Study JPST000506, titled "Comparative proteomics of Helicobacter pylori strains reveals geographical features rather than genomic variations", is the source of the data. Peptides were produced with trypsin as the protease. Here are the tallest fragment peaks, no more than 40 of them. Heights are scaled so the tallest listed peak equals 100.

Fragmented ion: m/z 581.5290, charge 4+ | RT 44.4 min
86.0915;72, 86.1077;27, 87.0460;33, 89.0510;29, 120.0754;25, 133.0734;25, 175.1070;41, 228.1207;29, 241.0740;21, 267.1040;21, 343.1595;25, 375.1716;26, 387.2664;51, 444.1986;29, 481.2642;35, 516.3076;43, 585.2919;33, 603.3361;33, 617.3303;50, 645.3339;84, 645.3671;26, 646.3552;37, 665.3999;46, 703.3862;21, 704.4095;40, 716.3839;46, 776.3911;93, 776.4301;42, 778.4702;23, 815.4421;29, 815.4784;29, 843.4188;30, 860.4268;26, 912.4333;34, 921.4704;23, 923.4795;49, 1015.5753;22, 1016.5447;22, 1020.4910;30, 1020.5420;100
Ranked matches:
#1 AGVFNIEELNTDPFMEELVR (highly likely)
Mods: none
Formula: C103H159N25O34S
Precursor mass error: -14.3 ppm
Bonds covered: 6 of 19
Observed mass: 2322.087 Da
Peak identities:
y3	387.2664
y4	516.3076
b6-17	585.2919
y5	645.3671
y6	776.3911
b8	860.4268
y7	923.4795